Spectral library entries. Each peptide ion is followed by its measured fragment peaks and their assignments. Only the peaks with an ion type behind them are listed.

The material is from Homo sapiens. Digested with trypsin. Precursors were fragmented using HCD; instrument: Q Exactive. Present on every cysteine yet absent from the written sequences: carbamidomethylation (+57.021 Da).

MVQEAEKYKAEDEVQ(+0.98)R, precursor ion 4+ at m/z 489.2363
101.071	105	imm(Q)
102.055	207	imm(E)
104.053	877	imm(M)
112.087	41	imm(R-NH3)
136.075	139	imm(Y)
173.092	57	EA-CO internal
175.118	429	y(1)
201.086	146	EA internal
203.120	999	a(2)
228.134	222	VQ internal
230.113	55	QE-CO internal
231.115	109	b(2)
240.096	109	QE-H2O internal
258.108	108	QE internal
292.164	60	KY internal
304.159	224	y(2)
311.170	44	AEK-H2O internal
329.181	33	AEK internal
403.229	283	y(3)
492.244	58	AEKY internal
514.257	47	y(4)-H2O
532.271	376	y(4)
608.298	110	y(15)(3+)
633.816	291	y(10)(2+)
647.295	402	y(5)
689.335	55	y(11)-H2O(2+)
698.335	107	y(11)(2+)
733.860	247	y(12)(2+)
758.334	39	y(6)-H2O
776.339	355	y(6)
789.377	203	y(13)-H2O(2+)
798.381	387	y(13)(2+)
847.376	687	y(7)
853.892	147	y(14)-NH3(2+)
975.463	296	y(8)
1138.529	197	y(9)
Confidence: 99%